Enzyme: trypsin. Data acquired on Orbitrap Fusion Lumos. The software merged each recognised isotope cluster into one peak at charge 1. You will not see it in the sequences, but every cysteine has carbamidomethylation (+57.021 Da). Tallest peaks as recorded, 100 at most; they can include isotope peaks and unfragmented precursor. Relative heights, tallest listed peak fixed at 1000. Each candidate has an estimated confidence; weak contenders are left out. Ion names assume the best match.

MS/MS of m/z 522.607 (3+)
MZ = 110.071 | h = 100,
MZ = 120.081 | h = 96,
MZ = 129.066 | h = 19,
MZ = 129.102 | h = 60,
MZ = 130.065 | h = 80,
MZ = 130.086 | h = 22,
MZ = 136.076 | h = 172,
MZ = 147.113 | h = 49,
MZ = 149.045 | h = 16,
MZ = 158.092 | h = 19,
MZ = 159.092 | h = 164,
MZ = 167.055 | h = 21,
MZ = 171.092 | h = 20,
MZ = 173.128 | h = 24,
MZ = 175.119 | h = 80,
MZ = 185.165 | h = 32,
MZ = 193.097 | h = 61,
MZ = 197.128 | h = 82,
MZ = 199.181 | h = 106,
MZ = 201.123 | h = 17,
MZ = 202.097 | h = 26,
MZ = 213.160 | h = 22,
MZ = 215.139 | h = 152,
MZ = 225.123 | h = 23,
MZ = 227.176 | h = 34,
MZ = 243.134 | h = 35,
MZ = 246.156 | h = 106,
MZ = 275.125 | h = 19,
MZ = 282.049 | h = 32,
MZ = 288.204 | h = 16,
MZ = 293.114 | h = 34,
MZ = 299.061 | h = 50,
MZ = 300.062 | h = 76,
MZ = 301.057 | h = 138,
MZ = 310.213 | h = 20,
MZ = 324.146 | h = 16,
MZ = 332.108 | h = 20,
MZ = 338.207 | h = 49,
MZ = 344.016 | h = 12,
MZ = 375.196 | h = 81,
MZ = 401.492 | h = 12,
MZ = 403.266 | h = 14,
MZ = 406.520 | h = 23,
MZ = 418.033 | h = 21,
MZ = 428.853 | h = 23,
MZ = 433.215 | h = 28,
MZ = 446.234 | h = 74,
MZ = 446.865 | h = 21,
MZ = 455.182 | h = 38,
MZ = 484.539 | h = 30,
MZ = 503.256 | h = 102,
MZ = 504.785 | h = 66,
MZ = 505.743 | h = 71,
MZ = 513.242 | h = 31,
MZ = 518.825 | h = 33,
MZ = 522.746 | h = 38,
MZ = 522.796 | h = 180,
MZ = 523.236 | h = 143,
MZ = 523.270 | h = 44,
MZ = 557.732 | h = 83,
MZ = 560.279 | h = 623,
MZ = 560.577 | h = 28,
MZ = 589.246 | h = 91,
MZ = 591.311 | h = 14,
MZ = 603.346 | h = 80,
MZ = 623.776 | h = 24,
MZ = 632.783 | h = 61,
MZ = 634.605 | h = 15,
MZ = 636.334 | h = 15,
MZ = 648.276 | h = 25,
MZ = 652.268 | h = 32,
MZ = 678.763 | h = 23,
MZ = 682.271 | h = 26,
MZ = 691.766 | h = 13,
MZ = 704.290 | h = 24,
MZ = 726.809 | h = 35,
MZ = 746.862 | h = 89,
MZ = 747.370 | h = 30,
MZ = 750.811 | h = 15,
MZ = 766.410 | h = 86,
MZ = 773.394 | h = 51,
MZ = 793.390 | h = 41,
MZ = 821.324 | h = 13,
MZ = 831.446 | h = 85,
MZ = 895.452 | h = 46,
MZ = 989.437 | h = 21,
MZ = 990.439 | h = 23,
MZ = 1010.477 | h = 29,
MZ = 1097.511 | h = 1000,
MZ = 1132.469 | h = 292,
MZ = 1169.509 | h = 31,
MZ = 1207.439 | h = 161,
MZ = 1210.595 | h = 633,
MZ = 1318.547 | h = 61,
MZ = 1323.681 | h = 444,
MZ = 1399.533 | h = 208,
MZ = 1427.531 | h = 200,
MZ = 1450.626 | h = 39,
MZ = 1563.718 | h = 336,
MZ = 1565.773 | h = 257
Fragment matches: 129.102 y1-H2O, 130.086 y1-NH3, 136.076 Y immonium, 147.113 y1, 215.139 a2, 225.123 b2-H2O, 243.134 b2, 332.108 int(SDE), 338.207 b3-H2O, 375.196 y6-NH3^2+, 403.266 y3, 505.743 y8^2+, 603.346 y5, 766.410 y6, 895.452 y7, 1010.477 y8, 1097.511 y9, 1210.595 y10, 1323.681 y11
Top candidate: ELLLSDEYAEQKK 0.99
PTMs: none
Calculated mass: 1564.7985 Da
Cleavages seen: 9 of 12
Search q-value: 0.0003